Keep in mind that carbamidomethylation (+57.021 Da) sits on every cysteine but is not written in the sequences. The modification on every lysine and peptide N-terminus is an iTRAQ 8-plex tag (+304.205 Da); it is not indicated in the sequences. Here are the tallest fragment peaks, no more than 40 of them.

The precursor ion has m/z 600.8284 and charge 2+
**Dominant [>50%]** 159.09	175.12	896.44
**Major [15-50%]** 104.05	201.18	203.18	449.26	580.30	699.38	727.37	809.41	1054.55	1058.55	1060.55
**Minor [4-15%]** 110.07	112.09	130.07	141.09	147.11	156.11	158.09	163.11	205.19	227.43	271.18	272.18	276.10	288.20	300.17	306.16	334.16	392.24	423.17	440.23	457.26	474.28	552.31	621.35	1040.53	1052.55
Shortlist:
  SGMFWLR: high, 99%
Modifications: only the fixed ones
Elemental formula: C49[13C]7H85N14[15N]O12S
Precursor mass error: -0.5 ppm
Explained intensity: 51%
Bonds covered: 6 of 6
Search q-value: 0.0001
Protein match: Cytochrome b-c1 complex subunit 1, mitochondrial (UQCRC1, A0A452EQ11)
Location: 473-479
Residues whose order the peaks leave open: none
Identified fragments: [(104.05, "imm. M"), (112.09, "imm. R-NH3"), (158.09, "y1-NH3+"), (159.09, "imm. W"), (175.12, "y1+"), (271.18, "y2-NH3+"), (288.20, "y2+"), (392.24, "b1+"), (449.26, "b2+"), (457.26, "y3-NH3+"), (474.28, "y3+"), (552.31, "a3+"), (580.30, "b3+"), (621.35, "y4+"), (699.38, "a4+"), (727.37, "b4+"), (809.41, "y6+")]

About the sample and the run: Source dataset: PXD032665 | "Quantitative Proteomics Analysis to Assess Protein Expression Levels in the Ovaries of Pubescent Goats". The biological material was derived from Capra hircus. Conditions of this sample: strain: Anhui white goat; material: ovary; itraq mix: prepubertal and pubertal ovaries. Digested with trypsin. Instrument | Q Exactive HF.